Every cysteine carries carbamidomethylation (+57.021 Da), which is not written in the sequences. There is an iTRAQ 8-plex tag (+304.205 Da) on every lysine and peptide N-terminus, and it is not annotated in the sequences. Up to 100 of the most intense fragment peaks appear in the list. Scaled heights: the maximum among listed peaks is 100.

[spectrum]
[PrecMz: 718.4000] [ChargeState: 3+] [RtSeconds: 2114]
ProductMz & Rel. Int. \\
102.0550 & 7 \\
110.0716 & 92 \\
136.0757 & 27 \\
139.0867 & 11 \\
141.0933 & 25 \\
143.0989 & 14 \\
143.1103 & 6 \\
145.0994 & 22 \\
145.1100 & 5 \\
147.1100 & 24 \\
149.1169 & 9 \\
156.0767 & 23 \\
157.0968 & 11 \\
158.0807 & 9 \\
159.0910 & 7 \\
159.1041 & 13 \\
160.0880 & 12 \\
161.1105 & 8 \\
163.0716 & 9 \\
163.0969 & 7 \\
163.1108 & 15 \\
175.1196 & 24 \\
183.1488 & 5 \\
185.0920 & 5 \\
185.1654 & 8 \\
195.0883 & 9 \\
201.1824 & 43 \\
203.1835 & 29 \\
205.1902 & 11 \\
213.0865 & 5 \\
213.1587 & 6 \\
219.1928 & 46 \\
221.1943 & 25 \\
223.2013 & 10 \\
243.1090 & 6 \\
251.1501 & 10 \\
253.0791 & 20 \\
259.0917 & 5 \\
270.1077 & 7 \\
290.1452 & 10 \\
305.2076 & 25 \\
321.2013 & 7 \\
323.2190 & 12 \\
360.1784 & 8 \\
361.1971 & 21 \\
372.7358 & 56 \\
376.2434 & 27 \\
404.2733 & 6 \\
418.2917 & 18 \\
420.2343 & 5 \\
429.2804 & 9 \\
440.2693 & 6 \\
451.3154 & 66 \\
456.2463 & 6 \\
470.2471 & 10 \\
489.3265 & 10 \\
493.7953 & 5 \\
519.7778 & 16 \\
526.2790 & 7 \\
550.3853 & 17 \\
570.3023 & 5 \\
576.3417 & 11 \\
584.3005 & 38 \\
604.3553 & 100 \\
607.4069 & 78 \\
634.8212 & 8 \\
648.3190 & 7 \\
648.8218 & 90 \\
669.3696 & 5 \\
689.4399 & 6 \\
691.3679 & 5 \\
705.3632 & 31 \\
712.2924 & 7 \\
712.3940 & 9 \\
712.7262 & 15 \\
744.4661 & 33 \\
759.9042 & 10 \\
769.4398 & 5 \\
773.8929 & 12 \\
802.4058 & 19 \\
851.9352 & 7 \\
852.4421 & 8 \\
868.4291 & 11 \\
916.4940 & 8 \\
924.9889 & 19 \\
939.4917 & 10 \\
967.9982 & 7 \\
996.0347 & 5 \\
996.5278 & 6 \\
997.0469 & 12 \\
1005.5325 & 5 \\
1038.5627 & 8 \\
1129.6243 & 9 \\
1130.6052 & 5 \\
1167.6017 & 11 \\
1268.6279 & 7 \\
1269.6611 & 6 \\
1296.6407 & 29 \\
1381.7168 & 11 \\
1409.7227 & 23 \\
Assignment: RDESFVEELHGVK (99%)
Bonds covered: 9 of 12
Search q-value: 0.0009
Organism: Penaeus vannamei
Precursor neutral mass: 2152.178 Da
Order not shown by the fragments: R1-D2, E3-F5
Fragment annotation: 102.0550 (imm(E)), 110.0716 (imm(H)), 157.0968 (internal GV), 195.0883 (internal HG), 251.1501 (internal LH), 259.0917 (internal EE), 372.7358 (y4 2+), 429.2804 (y5 2+), 451.3154 (y1), 470.2471 (b5 2+), 493.7953 (y6 2+), 519.7778 (b6 2+), 550.3853 (y2), 576.3417 (b2), 584.3005 (b7 2+), 607.4069 (y3), 648.8218 (b8 2+), 705.3632 (b9 2+), 712.3940 (precursor-H2O 3+), 712.7262 (precursor-NH3 3+), 744.4661 (y4), 773.8929 (b10 2+), 802.4058 (b11 2+), 851.9352 (b12 2+), 852.4421 (b12 2+ isotope), 939.4917 (b5), 1038.5627 (b6), 1167.6017 (b7), 1296.6407 (b8), 1381.7168 (a9), 1409.7227 (b9)

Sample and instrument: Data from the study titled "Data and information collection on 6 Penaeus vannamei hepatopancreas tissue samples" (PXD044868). Material from Penaeus vannamei was analysed. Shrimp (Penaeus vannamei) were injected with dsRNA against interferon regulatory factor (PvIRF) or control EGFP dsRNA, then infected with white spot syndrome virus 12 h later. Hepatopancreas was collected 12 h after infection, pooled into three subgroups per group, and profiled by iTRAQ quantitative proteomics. Sample details: material: hepatopancreas; treatment: white spot syndrome virus infection; time: 12 h post infection. The digest was prepared with trypsin. The mass spectrometer was Q Exactive HF.